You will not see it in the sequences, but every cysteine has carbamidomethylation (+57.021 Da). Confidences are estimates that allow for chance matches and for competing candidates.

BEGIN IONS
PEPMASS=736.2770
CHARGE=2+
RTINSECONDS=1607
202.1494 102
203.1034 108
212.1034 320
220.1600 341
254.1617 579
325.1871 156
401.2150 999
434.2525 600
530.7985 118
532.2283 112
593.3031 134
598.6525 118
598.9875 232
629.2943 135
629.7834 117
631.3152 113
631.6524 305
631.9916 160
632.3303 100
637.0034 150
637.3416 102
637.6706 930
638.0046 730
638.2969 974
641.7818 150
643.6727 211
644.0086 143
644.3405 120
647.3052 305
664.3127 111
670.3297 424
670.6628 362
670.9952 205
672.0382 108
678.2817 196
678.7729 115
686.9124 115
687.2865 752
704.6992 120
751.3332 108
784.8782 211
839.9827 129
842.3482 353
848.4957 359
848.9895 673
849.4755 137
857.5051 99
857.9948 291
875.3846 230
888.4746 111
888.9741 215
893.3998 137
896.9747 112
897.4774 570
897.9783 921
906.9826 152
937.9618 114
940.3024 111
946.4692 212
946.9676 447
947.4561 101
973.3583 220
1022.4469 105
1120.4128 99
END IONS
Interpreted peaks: 401.2150 y3; 254.1617 b2; 532.2283 b4; 842.3482 y7-H3PO4; 1120.4128 y9-H3PO4; 434.2525 b4-H3PO4; 973.3583 b8-H3PO4; 687.2865 parent-H3PO4^2+
Putative peptide: RPPT(ph)PCS(ph)DPER
How sure: fairly high, 90%
Also possible: nothing close
Monoisotopic mass: 1470.5364 Da; Explained intensity: 21%; Cleavages seen: 3 of 10; Organism: Homo sapiens; Order not shown by the fragments: R1-P2, P3-T4, P5-D8, P9-R11

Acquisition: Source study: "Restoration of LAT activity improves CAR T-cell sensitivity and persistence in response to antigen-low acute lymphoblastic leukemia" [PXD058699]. Biological source: Homo sapiens. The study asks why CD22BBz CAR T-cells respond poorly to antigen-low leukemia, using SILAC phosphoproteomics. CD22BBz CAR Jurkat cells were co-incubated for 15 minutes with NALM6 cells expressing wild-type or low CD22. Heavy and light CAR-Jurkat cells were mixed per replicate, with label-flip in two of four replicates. The peptides come from proteins digested with trypsin. Note that the data were acquired on Q Exactive HF-X with HCD fragmentation.